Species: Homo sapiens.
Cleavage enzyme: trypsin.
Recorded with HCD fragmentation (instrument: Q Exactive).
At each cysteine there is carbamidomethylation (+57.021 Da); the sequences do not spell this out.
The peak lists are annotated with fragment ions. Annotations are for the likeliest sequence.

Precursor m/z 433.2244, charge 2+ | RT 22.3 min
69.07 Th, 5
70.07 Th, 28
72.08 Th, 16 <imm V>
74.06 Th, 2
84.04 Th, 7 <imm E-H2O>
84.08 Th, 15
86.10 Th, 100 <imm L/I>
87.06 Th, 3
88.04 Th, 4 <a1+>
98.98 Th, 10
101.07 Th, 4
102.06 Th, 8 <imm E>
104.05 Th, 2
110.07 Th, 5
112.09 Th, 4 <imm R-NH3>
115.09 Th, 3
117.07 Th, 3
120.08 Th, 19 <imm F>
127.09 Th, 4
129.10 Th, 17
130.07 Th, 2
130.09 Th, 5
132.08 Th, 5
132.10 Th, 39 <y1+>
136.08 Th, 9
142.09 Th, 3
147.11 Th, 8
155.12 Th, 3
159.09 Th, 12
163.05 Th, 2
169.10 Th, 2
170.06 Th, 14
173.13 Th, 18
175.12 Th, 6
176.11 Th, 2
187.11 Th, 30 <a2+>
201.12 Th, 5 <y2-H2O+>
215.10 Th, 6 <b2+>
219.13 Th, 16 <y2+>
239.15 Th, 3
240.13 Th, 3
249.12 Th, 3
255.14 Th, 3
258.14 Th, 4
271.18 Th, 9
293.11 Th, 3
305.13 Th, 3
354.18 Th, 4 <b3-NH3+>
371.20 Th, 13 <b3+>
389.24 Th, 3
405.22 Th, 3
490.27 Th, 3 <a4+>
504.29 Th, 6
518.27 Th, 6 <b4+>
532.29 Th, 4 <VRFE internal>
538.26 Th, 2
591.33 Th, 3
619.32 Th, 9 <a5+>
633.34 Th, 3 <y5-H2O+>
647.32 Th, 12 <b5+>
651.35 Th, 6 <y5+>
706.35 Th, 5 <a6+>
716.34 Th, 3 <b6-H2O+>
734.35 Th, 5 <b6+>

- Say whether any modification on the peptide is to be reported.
  The answer is no.

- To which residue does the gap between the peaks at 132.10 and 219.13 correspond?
  Observed 87.03, residue mass 87.03, matched to serine (S).

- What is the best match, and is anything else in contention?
  DVRFESI (90%)

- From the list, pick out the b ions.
  b2, b3, b4, b5 and b6.

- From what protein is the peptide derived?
  Choriogonadotropin subunit beta variant 1 (CGB1, A6NKQ9), residues 111 to 117; it is shared, with other genes numbering 4.

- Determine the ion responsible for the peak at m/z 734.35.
  m/z 734.35: b6+, the first 6 residues (DVRFES), charge 1+.